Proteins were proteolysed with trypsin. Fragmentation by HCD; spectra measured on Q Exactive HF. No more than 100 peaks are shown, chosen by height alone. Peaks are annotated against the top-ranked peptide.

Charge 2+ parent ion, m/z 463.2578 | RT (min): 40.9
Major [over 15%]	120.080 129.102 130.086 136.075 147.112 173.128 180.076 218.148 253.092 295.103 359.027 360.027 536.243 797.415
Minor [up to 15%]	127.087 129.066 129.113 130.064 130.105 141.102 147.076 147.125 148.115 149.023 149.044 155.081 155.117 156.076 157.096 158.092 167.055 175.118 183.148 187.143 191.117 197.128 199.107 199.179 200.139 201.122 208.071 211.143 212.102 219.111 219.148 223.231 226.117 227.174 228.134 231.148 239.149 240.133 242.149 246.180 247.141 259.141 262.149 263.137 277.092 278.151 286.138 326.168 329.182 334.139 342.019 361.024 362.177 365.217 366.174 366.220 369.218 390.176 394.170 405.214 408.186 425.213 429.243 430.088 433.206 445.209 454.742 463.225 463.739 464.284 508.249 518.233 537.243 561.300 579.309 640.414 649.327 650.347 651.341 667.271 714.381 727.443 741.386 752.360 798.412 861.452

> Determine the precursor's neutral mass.
924.501 Da, obtained as 2 × (m/z − 1.00728).

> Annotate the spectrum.
mz,ion
147.11,y1+ +K
218.15,y2+ +A
365.22,y3+ +F
579.31,y5+ +DV
650.35,y6+ +A
797.42,y7+ +F
561.30,b5+
129.10,y1-H2O+
130.09,y1-NH3+
200.14,y2-H2O+
201.12,y2-NH3+
259.14,b2-NH3+
445.21,b4-NH3+
454.74,prec-NH3++
286.14,int(ADV)
334.14,int(FAD)
433.21,int(FADV)
120.08,imm(F)
148.12,y1+ iso1
366.22,y3+ iso1
798.41,y7+ iso1

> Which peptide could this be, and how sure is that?
KFADVFAK
Confidence: high

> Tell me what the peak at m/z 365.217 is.
The peak at m/z 365.217 is y3+: the last 3 residues (FAK), charge 1+.

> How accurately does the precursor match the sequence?
Using the theoretical m/z of 463.2607, one obtains an error of -6.3 ppm.

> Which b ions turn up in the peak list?
b5.